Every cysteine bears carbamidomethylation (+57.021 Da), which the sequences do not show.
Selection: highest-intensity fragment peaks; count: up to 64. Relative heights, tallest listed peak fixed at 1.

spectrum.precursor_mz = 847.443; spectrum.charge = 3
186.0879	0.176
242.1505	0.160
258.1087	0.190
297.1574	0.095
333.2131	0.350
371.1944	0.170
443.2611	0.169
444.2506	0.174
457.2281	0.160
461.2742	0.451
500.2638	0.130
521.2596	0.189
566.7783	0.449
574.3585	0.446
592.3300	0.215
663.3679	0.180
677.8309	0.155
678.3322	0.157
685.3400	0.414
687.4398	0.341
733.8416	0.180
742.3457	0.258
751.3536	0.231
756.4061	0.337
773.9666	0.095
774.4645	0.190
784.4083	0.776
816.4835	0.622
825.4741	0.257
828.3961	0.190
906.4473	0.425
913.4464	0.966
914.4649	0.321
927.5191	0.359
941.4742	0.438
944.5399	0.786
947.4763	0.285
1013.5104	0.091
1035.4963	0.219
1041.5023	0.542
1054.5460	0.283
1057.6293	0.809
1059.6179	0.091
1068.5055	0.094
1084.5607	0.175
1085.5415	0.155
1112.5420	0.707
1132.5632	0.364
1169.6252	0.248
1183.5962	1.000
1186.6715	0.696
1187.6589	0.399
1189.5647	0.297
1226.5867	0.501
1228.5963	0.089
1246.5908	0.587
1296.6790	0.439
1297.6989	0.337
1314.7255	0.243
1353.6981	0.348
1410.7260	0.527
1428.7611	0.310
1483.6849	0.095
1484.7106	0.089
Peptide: ANASRGQVEQANQELQELIQSVK
Confidence: 0.99
Mods: none
Calculated monoisotopic mass: 2539.2990 Da
Cleavages seen: 16 of 22
Order not fixed by the main ion series: A1-N2, A3-R5, G6-Q7, S21-K23
Interpreted peaks: 333.2131 (y3), 461.2742 (y4), 574.3585 (y5), 687.4398 (y6), 816.4835 (y7), 944.5399 (y8), 1057.6293 (y9), 1186.6715 (y10), 1314.7255 (y11), 1428.7611 (y12), 186.0879 (b2), 500.2638 (b5), 685.3400 (b7), 784.4083 (b8), 913.4464 (b9), 457.2281 (b9²⁺), 1041.5023 (b10), 521.2596 (b10²⁺), 1112.5420 (b11), 1226.5867 (b12), 677.8309 (b13²⁺), 1483.6849 (b14), 742.3457 (b14²⁺), 443.2611 (y4-H2O), 444.2506 (y4-NH3), 927.5191 (y8-NH3), 1169.6252 (y10-NH3), 1297.6989 (y11-NH3), 733.8416 (b14-NH3²⁺), 756.4061 (a8), 1013.5104 (a10), 242.1505 (int(LQ)), 258.1087 (int(EQ)), 371.1944 (int(QEL)), 678.3322 (b13²⁺ iso1)

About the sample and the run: The origin of the sample is Homo sapiens. Recorded for this sample: strain: U2OS; treatment: untreated; time: 0 h; extract: His10-SUMO-2 conjugate purification (denaturing). Proteolysis was carried out with trypsin. Fragmented by HCD.